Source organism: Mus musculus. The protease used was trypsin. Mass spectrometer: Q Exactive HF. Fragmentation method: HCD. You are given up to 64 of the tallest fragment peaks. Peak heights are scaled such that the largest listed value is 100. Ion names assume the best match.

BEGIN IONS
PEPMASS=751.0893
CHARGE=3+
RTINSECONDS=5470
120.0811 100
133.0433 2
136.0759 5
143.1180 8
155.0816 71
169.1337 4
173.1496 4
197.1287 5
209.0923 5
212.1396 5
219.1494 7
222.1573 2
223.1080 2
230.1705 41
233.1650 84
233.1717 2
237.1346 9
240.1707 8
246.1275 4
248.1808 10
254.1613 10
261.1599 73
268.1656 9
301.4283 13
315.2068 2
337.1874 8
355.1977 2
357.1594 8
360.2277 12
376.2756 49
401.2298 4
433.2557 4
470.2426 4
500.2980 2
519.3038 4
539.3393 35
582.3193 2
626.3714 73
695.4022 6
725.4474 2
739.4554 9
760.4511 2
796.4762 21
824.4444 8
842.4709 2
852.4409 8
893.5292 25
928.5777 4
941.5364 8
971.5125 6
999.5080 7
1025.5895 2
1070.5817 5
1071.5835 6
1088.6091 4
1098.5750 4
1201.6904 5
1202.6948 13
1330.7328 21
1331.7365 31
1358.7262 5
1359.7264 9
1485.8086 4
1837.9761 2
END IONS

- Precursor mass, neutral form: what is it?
  (m/z − 1.00728) × 3 = 2250.246 Da.

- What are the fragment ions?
  376.2756 [y1]; 539.3393 [y2]; 626.3714 [y3]; 739.4554 [y4]; 796.4762 [y5]; 893.5292 [y6]; 261.1599 [b2]; 360.2277 [b3]; 760.4511 [b6]; 1358.7262 [b11]; 233.1650 [a2]; 1330.7328 [a11]; 155.0816 [internal-PG]; 169.1337 [internal-PV-CO]; 197.1287 [internal-PV]; 254.1613 [internal-PR]; 268.1656 [internal-PGI]; 355.1977 [internal-PGIS]; 357.1594 [internal-PVC[Carbamidomethyl]]; 401.2298 [internal-FPR]; 470.2426 [internal-PVC[Carbamidomethyl]L]; 500.2980 [internal-VFPR]; 120.0811 [Imm-F]; 133.0433 [Imm-C(cam)]; 136.0759 [Imm-Y]; 230.1705 [cleaved tag]; 1331.7365 [a11 13C]

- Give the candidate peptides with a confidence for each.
  FLVFPRPVC[Carbamidomethyl]LEPGISYK[TMT6plex] (0.99)

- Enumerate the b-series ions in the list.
  b2, b3, b6 and b11.

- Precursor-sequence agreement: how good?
  Against the calculated m/z of 751.0885, the error is +1.0 ppm.

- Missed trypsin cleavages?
  No site was missed.